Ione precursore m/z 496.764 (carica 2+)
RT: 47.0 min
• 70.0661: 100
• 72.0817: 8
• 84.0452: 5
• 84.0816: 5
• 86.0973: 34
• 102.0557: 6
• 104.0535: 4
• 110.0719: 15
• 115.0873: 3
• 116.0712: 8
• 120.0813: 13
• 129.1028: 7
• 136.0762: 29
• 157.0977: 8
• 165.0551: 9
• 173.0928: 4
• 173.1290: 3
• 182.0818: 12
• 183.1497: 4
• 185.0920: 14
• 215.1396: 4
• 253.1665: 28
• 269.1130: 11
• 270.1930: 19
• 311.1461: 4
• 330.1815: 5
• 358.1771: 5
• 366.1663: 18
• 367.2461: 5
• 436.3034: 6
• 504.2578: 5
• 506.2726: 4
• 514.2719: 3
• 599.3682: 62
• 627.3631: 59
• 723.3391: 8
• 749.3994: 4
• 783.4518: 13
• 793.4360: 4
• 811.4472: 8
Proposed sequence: IRPPYPSY (0.99)
Modifications: none | Formula: C48H69N11O12 | Calculated mass: 991.5127 Da | Share of listed intensity explained: 77% | Bond coverage: 5 of 7 | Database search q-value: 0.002 | Species: Homo sapiens | Precursor neutral mass: 991.513 Da
Annotation:
70.0661,imm(P)
86.0973,imm(L/I)
136.0762,imm(Y)
157.0977,internal-PS-CO
182.0818,y1
185.0920,internal-PS
253.1665,b2-NH3
269.1130,y2
270.1930,b2
358.1771,internal-PPY
366.1663,y3
367.2461,b3
599.3682,a5
627.3631,b5
723.3391,y6
783.4518,a7
793.4360,b7-H2O
811.4472,b7

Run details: Species: Homo sapiens. The study tests whether LC-MS/MS peptidomics of tooth enamel can estimate the sex of human remains by detecting X- and Y-chromosome amelogenin peptides. Teeth from 23 individuals of different archaeological age, preservation state and tooth generation (deciduous and permanent) were acid-etched and analysed. Two teeth were etched three times in succession; the others were etched once. Recorded for this sample: material: tooth enamel (archaeological remains). These are peptides measured without any protease digest. Measured on Q Exactive.